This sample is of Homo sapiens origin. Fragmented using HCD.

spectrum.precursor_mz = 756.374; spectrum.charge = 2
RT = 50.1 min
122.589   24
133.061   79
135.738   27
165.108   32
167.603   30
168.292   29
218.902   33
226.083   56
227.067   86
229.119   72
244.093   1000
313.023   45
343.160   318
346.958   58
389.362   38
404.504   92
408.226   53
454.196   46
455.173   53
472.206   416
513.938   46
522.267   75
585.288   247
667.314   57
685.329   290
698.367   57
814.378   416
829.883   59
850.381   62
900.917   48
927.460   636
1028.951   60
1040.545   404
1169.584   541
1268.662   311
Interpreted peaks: 244.093 [b(2)], 927.460 [y(7)], 1169.584 [y(9)], 472.206 [b(4)], 814.378 [y(6)], 1040.545 [y(8)], 343.160 [b(3)], 1268.662 [y(10)], 685.329 [y(5)], 585.288 [b(5)], 227.067 [b(2)-NH3], 522.267 [y(4)], 229.119 [int. VE], 698.367 [b(6)], 226.083 [b(2)-H2O], 455.173 [b(4)-NH3], 408.226 [y(3)], 454.196 [b(4)-H2O]
Peptide: DQVEILEYNFNK
Posterior probability: 99%
Mods: none
Chemical formula: C68H102N16O23
Intensity explained: 86%
Species: Homo sapiens
Order not shown by the fragments: D1-Q2, F10-K12